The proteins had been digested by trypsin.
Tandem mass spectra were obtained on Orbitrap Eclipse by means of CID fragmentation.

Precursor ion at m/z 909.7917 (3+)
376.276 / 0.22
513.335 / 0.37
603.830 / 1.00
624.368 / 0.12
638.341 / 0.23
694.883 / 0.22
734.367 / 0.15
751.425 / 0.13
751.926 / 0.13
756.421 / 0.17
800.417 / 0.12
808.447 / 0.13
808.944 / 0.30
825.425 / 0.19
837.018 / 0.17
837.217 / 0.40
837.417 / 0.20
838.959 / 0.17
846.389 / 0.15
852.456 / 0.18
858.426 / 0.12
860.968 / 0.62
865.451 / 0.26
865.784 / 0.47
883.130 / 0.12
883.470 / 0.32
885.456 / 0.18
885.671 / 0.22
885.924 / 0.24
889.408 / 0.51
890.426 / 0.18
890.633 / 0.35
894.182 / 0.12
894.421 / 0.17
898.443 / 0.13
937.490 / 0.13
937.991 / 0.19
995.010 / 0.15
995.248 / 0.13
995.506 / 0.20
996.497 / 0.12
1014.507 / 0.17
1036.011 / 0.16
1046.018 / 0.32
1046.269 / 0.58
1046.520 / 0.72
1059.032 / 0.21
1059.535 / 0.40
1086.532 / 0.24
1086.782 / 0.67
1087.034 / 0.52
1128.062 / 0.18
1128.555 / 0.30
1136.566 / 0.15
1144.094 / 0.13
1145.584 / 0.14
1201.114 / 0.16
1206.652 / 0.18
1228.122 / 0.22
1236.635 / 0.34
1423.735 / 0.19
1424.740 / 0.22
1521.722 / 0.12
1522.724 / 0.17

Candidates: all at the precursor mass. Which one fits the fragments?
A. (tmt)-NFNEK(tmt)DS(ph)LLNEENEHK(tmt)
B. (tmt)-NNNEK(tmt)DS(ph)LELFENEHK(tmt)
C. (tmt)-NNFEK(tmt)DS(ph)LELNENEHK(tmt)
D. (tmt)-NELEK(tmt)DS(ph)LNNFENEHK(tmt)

A
Matching b and y ions: 11 for A, 4 for B, 8 for C and 6 for D.

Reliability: 99%
Fragment ions: b6(2+) 603.830, b14-H3PO4(2+) iso1 1059.535, y2 513.335, y7 1128.555, b7-H3PO4(2+) 638.341, b8-H3PO4(2+) 694.883, y10-H3PO4 iso1 1424.740, y1 376.276, b14-H3PO4(2+) 1059.032, b12-H3PO4(2+) iso1 937.991, y10-H3PO4 1423.735, b6 1206.652, y5 885.456, y4 756.421, y6 1014.507, y10 iso1 1522.724, b4 734.367, b9-H3PO4(2+) iso1 751.926, b12-H3PO4(2+) 937.490, b10-H3PO4(2+) 808.447, b9-H3PO4(2+) 751.425, y10 1521.722, y6-H2O 996.497, b9(2+) 800.417, y3-H2O 624.368